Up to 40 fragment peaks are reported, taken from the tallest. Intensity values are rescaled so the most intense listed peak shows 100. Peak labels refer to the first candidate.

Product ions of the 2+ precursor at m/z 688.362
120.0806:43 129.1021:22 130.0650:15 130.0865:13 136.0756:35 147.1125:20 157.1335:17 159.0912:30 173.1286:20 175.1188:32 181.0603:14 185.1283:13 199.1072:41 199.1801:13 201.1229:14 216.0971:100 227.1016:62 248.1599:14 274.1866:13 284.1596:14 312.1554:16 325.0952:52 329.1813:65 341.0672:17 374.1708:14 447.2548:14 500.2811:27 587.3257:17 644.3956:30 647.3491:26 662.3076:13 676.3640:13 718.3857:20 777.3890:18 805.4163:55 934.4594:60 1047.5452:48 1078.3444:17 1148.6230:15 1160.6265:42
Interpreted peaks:
175.1188 y1
274.1866 y2
500.2811 y4
647.3491 y5
718.3857 y6
805.4163 y7
934.4594 y8
1047.5452 y9
1160.6265 y10
216.0971 b2
329.1813 b3
312.1554 b3-17
199.1072 PE-28 internal
227.1016 PE internal
374.1708 FPE internal
120.0806 immonium F
Ranked matches:
1. SQLLESAFPEVR [0.99]
PTMs: none; Calculated monoisotopic mass: 1374.7143 Da; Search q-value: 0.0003; Termini: one end was not made by the enzyme; Order not fixed by the main ion series: S1-Q2, P9-E10

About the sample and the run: Species sampled: Homo sapiens. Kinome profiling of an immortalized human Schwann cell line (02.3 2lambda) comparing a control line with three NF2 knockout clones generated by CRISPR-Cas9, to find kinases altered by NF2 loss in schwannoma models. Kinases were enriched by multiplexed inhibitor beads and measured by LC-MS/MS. Sample details: strain: hTERT ipn02.3 2lambda Schwann cell line; material: cultured Schwann cells; genotype: NF2 knockout; clone: NF2 knockout clone 3; medium: DMEM with 10% fetal bovine serum; extract: multiplexed kinase inhibitor bead (MIB) enrichment. Peptides were produced with trypsin as the protease. MS/MS on Q Exactive HF, fragmentation by HCD.